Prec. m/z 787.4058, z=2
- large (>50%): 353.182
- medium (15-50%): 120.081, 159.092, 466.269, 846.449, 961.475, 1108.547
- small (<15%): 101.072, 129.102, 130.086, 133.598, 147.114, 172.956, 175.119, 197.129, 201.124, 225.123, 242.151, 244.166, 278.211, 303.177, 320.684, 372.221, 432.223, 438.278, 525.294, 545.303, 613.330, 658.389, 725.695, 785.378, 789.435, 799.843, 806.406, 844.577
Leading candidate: (pyro)-QLQLFDGMLLEQR
Chance of being right: 99%
Formula: C70H112N18O21S
Precursor error: +0.0 ppm
Bonds covered: 11 of 12
Protein's organism: Trypanosoma brucei
Precursor neutral mass: 1572.797 Da
Peak labels:
- 175.119: y1+ +R
- 303.177: y2+ +Q
- 432.223: y3+ +E
- 545.303: y4+ +L
- 658.389: y5+ +L
- 789.435: y6+ +M
- 846.449: y7+ +G
- 961.475: y8+ +D
- 1108.547: y9+ +F
- 225.123: b2+ +(pyro)-QL
- 353.182: b3+ +Q
- 466.269: b4+ +L
- 613.330: b5+ +F
- 785.378: b7+ +DG
- 197.129: a2+
- 242.151: internal LQ
- 101.072: imm(Q)
- 120.081: imm(F)

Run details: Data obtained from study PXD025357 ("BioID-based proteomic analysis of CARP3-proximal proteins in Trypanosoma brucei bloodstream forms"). The material is from Trypanosoma brucei. Digestion was done with trypsin. What were the spectra measured on? Q Exactive. Peaks come from MaxQuant's processed lists, in which most multiply charged fragments are given as 1+.